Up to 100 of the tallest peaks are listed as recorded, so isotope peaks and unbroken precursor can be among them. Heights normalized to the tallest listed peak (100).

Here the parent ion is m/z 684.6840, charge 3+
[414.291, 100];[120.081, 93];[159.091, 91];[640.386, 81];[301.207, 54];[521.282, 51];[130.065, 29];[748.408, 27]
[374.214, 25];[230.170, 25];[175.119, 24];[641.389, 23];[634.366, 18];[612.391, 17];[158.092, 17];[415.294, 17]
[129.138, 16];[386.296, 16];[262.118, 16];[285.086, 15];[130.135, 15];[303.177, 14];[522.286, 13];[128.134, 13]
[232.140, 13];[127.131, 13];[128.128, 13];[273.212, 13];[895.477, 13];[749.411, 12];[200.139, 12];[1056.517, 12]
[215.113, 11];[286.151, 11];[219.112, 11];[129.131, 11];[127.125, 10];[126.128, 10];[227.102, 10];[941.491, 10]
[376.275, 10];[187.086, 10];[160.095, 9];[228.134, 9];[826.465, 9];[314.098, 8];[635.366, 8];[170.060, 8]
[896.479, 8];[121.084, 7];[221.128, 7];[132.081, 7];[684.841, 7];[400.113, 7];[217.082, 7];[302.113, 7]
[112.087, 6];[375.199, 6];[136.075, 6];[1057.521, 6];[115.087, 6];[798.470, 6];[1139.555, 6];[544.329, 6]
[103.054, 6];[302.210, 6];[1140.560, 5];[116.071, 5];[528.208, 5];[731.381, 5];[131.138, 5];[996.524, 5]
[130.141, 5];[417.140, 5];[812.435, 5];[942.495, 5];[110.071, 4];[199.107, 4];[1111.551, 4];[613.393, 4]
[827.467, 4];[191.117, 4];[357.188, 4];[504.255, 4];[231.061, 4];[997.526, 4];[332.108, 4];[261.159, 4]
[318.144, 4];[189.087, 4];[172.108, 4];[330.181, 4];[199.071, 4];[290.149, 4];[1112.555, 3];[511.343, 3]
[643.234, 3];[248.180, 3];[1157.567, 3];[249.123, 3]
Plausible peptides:
* (tmt)-ALPEWDDTFNIFAAGR | confident
PTMs: a TMT 6/10/11-plex tag on the N-terminus
Chemical formula: C92[13C]4H139N22[15N]O27
Precursor error: -0.7 ppm
Matched intensity: 89%
Backbone bonds with an ion: 15 of 15
From protein: Rab11 family-interacting protein 5 (Rab11fip5, Q6ZQ33)
Location: 665-680
Organism: Mus musculus
Measured neutral mass: 2051.030 Da
Assigned peaks:
y1	175.119
y2	232.140
y3	303.177
y4	374.214
y5	521.282
y6	634.366
y7	748.408
y8	895.477
y9	996.524
y10	1111.551
b1	301.207
b2	414.291
b3	511.343
b4	640.386
b5	826.465
b6	941.491
b7	1056.517
b8	1157.567
y1-NH3	158.092
y2-NH3	215.113
y3-NH3	286.151
y4-NH3	357.188
y5-NH3	504.255
y7-NH3	731.381
b8-H2O	1139.555
a1	273.212
a2	386.296
a4	612.391
a5	798.470
int(DT-CO)	189.087
int(FA-CO)	191.117
int(DT-H2O)	199.071
int(PE-CO)	199.107
int(NI-CO)	200.139
int(DT)	217.082
int(FA)	219.112
int(TF-CO)	221.128
int(PE)	227.102
int(NI)	228.134
int(DD)	231.061
int(TF)	249.123
int(IF)	261.159
int(FN)	262.118
int(FAA)	290.149
int(WD)	302.113
int(DDT-H2O)	314.098
int(DDT)	332.108
int(WDD)	417.140
int(PEWD)	528.208
int(PEWDD)	643.234
immonium R-NH3	112.087
immonium F	120.081
immonium W	159.091
whole tag	230.170
reporter ion	126.128
reporter ion	127.125
reporter ion	127.131
reporter ion	128.128
reporter ion	128.134
reporter ion	129.131
reporter ion	129.138
reporter ion	130.135
reporter ion	130.141
reporter ion	131.138
immonium F M+1	121.084
immonium W M+1	160.095
b1 M+1	302.210
b2 M+1	415.294
y5 M+1	522.286
a4 M+1	613.393
y6 M+1	635.366
b4 M+1	641.389
y7 M+1	749.411
b5 M+1	827.467
y8 M+1	896.479
b6 M+1	942.495
y9 M+1	997.526
b7 M+1	1057.521
y10 M+1	1112.555
b8-H2O M+1	1140.560

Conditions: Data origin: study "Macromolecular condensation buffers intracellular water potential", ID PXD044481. The biological source of the sample is Mus musculus. Digested with trypsin. Acquired on Q Exactive with HCD.